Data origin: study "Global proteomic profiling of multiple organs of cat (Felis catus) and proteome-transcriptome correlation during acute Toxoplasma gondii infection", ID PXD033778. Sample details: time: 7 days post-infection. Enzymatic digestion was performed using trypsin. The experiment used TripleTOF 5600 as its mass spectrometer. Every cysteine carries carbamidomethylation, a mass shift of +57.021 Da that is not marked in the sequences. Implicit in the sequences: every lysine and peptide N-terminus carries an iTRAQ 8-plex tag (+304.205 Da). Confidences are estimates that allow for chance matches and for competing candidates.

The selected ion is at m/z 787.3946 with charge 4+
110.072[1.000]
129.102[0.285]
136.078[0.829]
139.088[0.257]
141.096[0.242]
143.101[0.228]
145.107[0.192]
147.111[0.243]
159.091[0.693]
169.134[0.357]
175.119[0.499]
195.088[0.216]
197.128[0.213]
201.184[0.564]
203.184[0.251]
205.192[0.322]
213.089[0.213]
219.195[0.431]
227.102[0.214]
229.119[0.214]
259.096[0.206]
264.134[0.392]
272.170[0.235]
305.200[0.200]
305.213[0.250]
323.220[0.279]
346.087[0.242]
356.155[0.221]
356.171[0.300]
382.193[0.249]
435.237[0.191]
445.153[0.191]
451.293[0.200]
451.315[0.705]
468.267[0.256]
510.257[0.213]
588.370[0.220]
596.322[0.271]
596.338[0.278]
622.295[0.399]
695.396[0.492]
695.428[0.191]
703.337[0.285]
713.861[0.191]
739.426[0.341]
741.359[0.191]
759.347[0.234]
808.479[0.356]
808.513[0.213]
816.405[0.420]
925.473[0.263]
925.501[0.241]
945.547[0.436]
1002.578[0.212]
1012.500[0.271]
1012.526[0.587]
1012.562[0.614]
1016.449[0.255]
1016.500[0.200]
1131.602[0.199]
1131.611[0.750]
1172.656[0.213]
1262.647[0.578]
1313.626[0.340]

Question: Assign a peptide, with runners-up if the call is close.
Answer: YQVLHGEMYPPSVEEAPVLMHYPR (confident, 99%)

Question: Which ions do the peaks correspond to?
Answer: H immonium at 110.072 | Y immonium at 136.078 | b7 at 1131.611 | y8 at 1012.526 | b8 at 1262.647 | y1 at 175.119 | b3 at 695.396 | b5 at 945.547 | y6 at 816.405 | b4 at 808.479 | y5 at 703.337 | b2 at 596.338 | b1 at 468.267 | tag ion at 305.213 | internal LMH at 382.193 | y2 at 272.170 | internal PPSVE at 510.257 | b6 at 1002.578 | y3 at 435.237

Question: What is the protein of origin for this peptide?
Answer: Prostaglandin G/H synthase 1 (PTGS1, A0ABI7X8J4), residues 256 to 279.